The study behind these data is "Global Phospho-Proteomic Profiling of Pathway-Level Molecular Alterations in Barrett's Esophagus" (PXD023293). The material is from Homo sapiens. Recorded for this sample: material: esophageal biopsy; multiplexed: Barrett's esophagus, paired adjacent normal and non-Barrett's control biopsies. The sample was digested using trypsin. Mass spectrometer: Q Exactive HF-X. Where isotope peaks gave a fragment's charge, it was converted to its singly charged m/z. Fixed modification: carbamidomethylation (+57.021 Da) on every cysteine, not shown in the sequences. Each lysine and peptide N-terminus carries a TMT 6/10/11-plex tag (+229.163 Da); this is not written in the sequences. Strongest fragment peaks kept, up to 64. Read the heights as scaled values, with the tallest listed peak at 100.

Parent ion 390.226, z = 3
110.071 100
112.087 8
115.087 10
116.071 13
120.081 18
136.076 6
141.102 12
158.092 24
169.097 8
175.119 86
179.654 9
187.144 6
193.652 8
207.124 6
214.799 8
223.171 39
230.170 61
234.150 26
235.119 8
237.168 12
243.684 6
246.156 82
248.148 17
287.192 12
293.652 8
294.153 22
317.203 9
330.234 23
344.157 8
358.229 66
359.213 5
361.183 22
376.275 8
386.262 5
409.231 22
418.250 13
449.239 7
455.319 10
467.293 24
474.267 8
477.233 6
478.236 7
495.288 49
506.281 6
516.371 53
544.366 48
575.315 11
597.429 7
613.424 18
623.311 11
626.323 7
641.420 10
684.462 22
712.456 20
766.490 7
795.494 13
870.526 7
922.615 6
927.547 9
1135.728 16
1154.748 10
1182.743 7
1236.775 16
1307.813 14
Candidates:
1. GAHVTIN[+0.9840]AR [0.99]
PTMs: deamidation on N7; Bond coverage: 8 of 8; Protein match: Drebrin-like protein (DBNL, Q9UJU6); Position in protein: 110-118; Neutral mass: 1167.656 Da; Order not fixed by the main ion series: none
Peak labels: 175.119: y1, 246.156: y2, 361.183: y3, 474.267: y4, 575.315: y5, 287.192: b1, 358.229: b2, 495.288: b3, 248.148: b3^2+, 158.092: y1-NH3, 344.157: y3-NH3, 330.234: a2, 467.293: a3, 110.071: immonium H, 112.087: immonium R-NH3, 230.170: tag ion